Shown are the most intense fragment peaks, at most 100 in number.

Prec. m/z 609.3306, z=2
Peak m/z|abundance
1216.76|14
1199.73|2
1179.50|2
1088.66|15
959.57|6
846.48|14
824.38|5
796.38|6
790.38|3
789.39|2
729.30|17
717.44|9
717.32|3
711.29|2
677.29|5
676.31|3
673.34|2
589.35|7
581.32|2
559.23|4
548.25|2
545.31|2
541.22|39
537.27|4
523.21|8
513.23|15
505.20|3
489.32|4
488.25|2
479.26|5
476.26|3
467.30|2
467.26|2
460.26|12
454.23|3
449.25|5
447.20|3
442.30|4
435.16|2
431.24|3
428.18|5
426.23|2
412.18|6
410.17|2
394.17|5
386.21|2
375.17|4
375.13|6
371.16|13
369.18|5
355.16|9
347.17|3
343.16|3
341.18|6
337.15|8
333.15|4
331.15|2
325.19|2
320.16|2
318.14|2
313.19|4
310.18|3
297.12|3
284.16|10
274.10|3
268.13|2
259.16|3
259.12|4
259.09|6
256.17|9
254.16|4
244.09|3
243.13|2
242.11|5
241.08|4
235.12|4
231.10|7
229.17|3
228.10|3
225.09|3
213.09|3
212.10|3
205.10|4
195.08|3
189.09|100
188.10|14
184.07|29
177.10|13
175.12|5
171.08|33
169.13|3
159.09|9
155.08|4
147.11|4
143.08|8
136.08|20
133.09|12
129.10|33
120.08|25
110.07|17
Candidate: EEIEKIRPGF (fairly high)
Mods: none
Bond coverage: 6 of 9
Protein: GRIP and coiled-coil domain-containing protein 2 (GCC2, Q8IWJ2)
Precursor neutral mass: 1216.647 Da
Residues whose order the peaks leave open: P8-F10
Peak identities:
120.08 Imm-F
205.10 y2-H2O
231.10 a2
241.08 b2-H2O
259.09 b2
320.16 y3
476.26 y4
589.35 y5
717.44 y6
846.48 y7
959.57 y8

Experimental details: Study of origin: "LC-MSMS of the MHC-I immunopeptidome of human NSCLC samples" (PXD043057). Organism of origin: Homo sapiens. Sample conditions: material: lung tumor tissue; clinical group: non-small cell lung carcinoma; extract: MHC class I immunoprecipitation (W6/32), eluted peptides. No protease step here; the peptides were measured undigested. Measurements were performed with orbitrap as the instrument.